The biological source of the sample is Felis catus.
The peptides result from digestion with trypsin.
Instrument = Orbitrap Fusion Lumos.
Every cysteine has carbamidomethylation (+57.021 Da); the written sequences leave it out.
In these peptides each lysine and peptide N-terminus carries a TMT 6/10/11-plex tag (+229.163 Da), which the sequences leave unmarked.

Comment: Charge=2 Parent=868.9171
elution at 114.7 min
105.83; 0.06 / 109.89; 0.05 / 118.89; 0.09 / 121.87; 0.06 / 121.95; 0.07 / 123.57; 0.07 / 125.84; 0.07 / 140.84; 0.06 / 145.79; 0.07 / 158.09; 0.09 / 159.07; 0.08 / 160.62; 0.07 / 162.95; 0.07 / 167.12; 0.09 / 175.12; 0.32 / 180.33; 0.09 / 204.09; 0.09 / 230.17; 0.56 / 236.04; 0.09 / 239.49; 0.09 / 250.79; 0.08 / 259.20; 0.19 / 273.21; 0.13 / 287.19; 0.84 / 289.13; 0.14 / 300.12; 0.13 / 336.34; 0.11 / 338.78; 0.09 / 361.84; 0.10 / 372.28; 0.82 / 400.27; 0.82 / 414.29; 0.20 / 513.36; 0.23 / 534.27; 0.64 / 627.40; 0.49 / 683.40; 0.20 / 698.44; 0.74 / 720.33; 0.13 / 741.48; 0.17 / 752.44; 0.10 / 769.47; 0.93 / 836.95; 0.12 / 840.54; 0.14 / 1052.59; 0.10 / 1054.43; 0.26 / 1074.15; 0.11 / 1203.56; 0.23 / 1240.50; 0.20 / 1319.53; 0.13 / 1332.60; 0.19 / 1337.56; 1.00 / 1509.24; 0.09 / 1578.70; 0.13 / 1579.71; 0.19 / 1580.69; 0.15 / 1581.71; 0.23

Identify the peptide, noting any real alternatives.
1) GLPWSCSADEVMR - 99%

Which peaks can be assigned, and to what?
  175.12 y1
  534.27 y4
  720.33 y6
  1054.43 y9
  1240.50 y10
  1337.56 y11
  287.19 b1
  400.27 b2
  683.40 b4
  1203.56 b9
  1332.60 b10
  158.09 y1-NH3
  289.13 y2-NH3
  259.20 a1
  372.28 a2
  230.17 whole tag

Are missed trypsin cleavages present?
The peptide contains none.

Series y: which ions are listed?
y1, y4, y6, y9, y10 and y11.